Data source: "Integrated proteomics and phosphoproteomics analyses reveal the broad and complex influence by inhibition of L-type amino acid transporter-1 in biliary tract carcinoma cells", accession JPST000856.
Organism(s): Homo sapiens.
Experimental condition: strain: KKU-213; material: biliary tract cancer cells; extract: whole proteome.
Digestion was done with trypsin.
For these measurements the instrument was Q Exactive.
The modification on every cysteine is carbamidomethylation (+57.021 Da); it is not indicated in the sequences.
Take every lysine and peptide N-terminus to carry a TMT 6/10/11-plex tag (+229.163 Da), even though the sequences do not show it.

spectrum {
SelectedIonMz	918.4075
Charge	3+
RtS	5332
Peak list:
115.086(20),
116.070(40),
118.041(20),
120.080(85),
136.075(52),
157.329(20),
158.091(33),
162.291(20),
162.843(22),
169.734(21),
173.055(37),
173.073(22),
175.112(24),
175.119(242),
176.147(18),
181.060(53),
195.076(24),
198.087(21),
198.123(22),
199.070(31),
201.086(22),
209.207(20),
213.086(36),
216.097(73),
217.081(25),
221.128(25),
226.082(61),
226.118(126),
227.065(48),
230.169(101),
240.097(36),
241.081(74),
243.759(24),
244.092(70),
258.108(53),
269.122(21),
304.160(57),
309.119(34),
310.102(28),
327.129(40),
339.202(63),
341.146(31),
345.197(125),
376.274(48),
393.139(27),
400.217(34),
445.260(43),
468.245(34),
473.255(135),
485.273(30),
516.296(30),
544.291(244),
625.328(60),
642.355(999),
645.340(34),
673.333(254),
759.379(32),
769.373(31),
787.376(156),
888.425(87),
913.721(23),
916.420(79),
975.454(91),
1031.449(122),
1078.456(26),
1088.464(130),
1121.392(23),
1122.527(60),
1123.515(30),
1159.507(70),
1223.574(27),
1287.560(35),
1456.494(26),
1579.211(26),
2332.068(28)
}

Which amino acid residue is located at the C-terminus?
R = arginine.

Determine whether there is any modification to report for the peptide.
No modification to report.

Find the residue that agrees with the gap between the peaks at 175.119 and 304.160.
Observed difference: 129.041. Matching residue: glutamate (E). Residue mass: 129.043.

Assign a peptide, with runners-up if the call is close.
1. DQAENEDGAQENTFSMDPQLER: 0.99

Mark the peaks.
120.08 → immonium F
158.09 → y1-NH3
173.06 → int DG
175.12 → y1
198.09 → int NT-H2O
198.12 → int PQ-CO
201.09 → int AE
213.09 → int DP
216.10 → int NT
226.08 → int EN-H2O
226.12 → int PQ
230.17 → whole tag
240.10 → int QE-H2O
244.09 → int EN
258.11 → int QE
304.16 → y2
339.20 → int PQL
341.15 → int DPQ
345.20 → b1
400.22 → y3-NH3
445.26 → a2
468.25 → int PQLE
473.26 → b2
516.30 → a3
544.29 → b3
625.33 → y5-NH3
642.36 → y5
645.34 → a4
673.33 → b4
759.38 → a5
769.37 → b5-H2O
787.38 → b5
888.43 → y7
916.42 → b6
975.45 → y8
1031.45 → b7
1088.46 → b8
1122.53 → y9
1159.51 → b9
1223.57 → y10
1287.56 → b10

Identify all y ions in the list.
y1, y2, y5, y7, y8, y9 and y10.

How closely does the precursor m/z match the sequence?
The mass error is -2.8 ppm, as the calculated m/z is 918.4101.